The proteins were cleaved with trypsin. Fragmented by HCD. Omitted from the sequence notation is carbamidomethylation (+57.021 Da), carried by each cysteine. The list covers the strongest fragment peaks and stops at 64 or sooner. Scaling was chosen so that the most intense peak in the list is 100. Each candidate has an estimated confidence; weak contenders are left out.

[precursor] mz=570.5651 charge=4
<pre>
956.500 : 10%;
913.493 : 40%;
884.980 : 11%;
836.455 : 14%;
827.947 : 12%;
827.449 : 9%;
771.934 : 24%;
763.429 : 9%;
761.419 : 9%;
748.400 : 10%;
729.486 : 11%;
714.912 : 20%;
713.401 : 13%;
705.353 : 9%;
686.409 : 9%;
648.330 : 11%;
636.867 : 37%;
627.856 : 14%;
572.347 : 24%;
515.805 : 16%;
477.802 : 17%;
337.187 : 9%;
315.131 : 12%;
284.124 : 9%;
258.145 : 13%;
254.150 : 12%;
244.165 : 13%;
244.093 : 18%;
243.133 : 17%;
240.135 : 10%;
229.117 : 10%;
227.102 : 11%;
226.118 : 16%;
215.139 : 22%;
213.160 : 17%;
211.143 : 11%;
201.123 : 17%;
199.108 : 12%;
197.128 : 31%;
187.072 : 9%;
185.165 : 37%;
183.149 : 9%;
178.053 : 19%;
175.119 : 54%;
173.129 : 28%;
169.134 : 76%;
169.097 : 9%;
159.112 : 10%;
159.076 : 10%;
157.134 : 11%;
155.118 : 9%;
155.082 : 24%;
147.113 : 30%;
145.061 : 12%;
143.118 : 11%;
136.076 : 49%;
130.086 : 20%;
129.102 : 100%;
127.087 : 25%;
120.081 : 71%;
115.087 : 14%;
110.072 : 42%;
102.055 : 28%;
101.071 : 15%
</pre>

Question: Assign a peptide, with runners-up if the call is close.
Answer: SGLPVGPENGVELSKEELIRR
ID confidence: 0.99

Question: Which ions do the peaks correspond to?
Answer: 175.119 -> y1+ +R, 515.805 -> y8++, 572.347 -> y9++ +L, 636.867 -> y10++ +E, 714.912 -> y12++ +GV, 771.934 -> y13++ +N, 836.455 -> y14++ +E, 884.980 -> y15++ +P, 913.493 -> y16++ +G, 145.061 -> b2+ +SG, 258.145 -> b3+ +L, 627.856 -> y10-H2O++, 827.449 -> y14-H2O++, 827.947 -> y14-NH3++, 240.135 -> b3-H2O+, 337.187 -> b4-H2O+, 254.150 -> int PVG, 284.124 -> int GPE, 102.055 -> Imm-E

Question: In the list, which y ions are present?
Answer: y1, y8, y9, y10, y12, y13, y14, y15 and y16.

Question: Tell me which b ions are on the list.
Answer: b2 and b3.